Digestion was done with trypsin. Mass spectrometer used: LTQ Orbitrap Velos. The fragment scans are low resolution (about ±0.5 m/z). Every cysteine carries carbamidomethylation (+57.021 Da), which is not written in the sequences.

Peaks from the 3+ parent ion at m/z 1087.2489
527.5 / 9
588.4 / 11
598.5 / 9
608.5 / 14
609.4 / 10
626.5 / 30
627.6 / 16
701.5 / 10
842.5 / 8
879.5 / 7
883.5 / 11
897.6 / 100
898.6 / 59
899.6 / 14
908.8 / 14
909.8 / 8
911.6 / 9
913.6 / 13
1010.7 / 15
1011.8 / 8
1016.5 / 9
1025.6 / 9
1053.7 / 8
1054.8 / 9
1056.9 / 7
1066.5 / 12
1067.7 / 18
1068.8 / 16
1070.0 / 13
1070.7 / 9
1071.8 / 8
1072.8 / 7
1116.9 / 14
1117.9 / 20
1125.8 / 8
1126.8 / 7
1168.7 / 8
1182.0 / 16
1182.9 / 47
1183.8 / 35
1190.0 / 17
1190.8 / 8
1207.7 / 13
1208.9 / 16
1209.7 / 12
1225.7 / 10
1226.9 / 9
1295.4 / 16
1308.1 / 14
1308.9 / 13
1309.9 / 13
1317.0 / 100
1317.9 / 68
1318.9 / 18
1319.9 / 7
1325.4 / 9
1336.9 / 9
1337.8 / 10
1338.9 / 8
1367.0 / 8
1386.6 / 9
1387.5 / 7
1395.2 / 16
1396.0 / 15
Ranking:
1. IVTGVGVPQ[Deamidated]ITAVADAVEALEGTGIPVIADGGIR (70%)
2. IVTGVGVPQITAVADAVEALEGTGIPVIADGGIR isolated at M+1 (10%)
Observed mass: 3258.725 Da
Matched peaks for the first candidate: 527.5 = b6; 588.4 = y6; 598.5 = a7; 608.5 = b7-H2O; 626.5 = b7; 627.6 = b7+i; 701.5 = y7; 879.5 = y9-H2O; 897.6 = y9; 898.6 = y9+i; 1010.7 = y10; 1011.8 = y10+i; 1067.7 = y11; 1068.8 = y11+i; 1116.9 = b24-H2O²⁺; 1125.8 = b24²⁺; 1168.7 = y12; 1207.7 = y13-H2O; 1225.7 = y13; 1226.9 = y13+i; 1336.9 = b28²⁺ or y14-H2O; 1337.8 = y14-NH3; 1338.9 = y14-NH3+i